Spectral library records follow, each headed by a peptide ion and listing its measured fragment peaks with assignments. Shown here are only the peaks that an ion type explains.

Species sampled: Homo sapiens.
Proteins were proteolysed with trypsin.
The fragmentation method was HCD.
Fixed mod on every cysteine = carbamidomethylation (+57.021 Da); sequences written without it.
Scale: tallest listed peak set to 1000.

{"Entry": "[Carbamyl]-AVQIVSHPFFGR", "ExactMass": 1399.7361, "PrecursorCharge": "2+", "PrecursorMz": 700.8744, "productMz": [120.081,175.119,186.123,187.108,214.119,228.133,232.140,325.149,341.217,342.176,455.259,473.744,530.286,554.327,585.312,585.810,594.309,594.815,606.299,623.328,643.860,760.388,847.417,946.486,1059.569,1170.617,1187.623], "relInt": [130,61,70,31,401,226,33,39,58,490,327,55,70,66,75,218,124,124,61,1000,62,482,964,993,566,80,296], "ann": ["F immonium","y(1)","a(2)","internal-VS","b(2)","internal-VQ","y(2)","b(3)-NH3","internal-VQI","b(3)","b(4)","y(8)++","y(9)++","b(5)","b(10)++","y(10)-NH3++","y(10)++","y(10)++ isotope","y(5)-NH3","y(5)","y(11)++","y(6)","y(7)","y(8)","y(9)","y(10)-NH3","y(10)"]}
Confidence: almost certain, 99%

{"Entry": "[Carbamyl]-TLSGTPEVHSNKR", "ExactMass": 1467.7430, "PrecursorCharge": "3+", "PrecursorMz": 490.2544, "productMz": [110.072,117.067,131.081,145.061,159.076,173.129,175.119,199.108,201.123,227.102,228.099,240.134,246.108,258.144,321.178,370.716,474.754,483.759,504.290,525.277,534.284,553.788,562.798,597.304,606.309,641.348,740.415,869.461,966.511], "relInt": [220,65,64,257,133,63,364,121,87,225,55,357,66,56,103,96,53,1000,259,95,87,118,79,129,272,445,213,117,382], "ann": ["H immonium","a(1)","internal-GT-CO","b(1)","internal-GT","internal-LS-CO","y(1)","internal-TP","internal-LS","internal-PE","internal-SGT-H2O","b(2)-H2O","internal-SGT","b(2)","y(5)++","y(6)++","y(8)-H2O++","y(8)++","y(4)","y(9)-H2O++","y(9)++","y(10)-H2O++","y(10)++","y(11)-H2O++","y(11)++","y(5)","y(6)","y(7)","y(8)"]}
Confidence: almost certain, 99%